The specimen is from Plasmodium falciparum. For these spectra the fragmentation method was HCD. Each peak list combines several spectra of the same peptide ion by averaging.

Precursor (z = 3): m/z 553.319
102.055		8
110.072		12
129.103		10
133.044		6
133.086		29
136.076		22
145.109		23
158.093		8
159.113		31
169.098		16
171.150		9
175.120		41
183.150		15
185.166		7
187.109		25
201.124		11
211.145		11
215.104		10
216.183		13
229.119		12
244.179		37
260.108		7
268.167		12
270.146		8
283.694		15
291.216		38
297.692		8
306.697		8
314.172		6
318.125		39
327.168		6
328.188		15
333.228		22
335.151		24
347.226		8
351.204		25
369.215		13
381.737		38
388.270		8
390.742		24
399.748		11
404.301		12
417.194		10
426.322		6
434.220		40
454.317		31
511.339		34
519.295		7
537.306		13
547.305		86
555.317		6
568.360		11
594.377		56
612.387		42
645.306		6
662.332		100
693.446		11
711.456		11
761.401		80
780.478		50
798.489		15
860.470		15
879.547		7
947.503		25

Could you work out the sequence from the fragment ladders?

The precursor has m/z 553.319 and charge 3+, which gives a neutral mass of 1656.935 Da.

Take water plus a proton (19.018) as the start and read the y series from the C-terminus:
y1 175.120: +156.102 = R
y(n) 335.151: +160.031 = a gap that could be C + G
y(n) 434.220: +99.069 = V
y(n) 547.305: +113.085 = L/I
y(n) 662.332: +115.027 = D
y(n) 761.401: +99.069 = V
y(n) 860.470: +99.069 = V
y(n) 947.503: +87.033 = S
The whole peptide (MH+) lies 710.44 above the last y ion, matching an unread stretch

b ladder, read from the N-terminal end, beginning with a proton (1.007):
b1 244.179: +243.172 = V with the terminal +144.10
b3 454.317: +210.138 = a gap that could be L/I + P
b4 511.339: +57.022 = G
b5 612.387: +101.048 = T
b6 711.456: +99.069 = V
b7 798.489: +87.033 = S

The steps fix (+144.10)-V[210.138]GTVSVVDLV[160.031]R, where a mass stands for residues that they leave open. Read L as L or I.

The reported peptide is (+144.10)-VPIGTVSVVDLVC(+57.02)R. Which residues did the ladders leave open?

Gap 210.138 -> PI (210.137)
Gap 160.031 -> C(+57.02) (160.031)
Total: 1656.935 Da calculated, 1656.935 Da from the precursor.

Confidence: 99%
Peak identities: 133.044 (imm C(cam)); 145.109 (intact tag); 158.093 (y1-NH3); 159.113 (int(VS-CO)); 169.098 (int(VS-H2O)); 175.120 (y1); 183.150 (int(PI-CO)); 187.109 (int(VS)); 201.124 (int(TV)); 211.145 (int(PI)); 215.104 (int(VD)); 216.183 (a1); 229.119 (int(DL)); 244.179 (b1); 260.108 (int(VC(+57.02))); 268.167 (int(PIG)); 314.172 (int(VVD)); 318.125 (y2-NH3); 328.188 (int(VDL)); 335.151 (y2); 369.215 (int(PIGT)); 417.194 (y3-NH3); 426.322 (a3); 434.220 (y3); 454.317 (b3); 511.339 (b4); 547.305 (y4); 555.317 (int(PIGTVS)); 594.377 (b5-H2O); 612.387 (b5); 645.306 (y5-NH3); 662.332 (y5); 693.446 (b6-H2O); 711.456 (b6); 761.401 (y6); 780.478 (b7-H2O); 798.489 (b7); 860.470 (y7); 879.547 (b8-H2O); 947.503 (y8)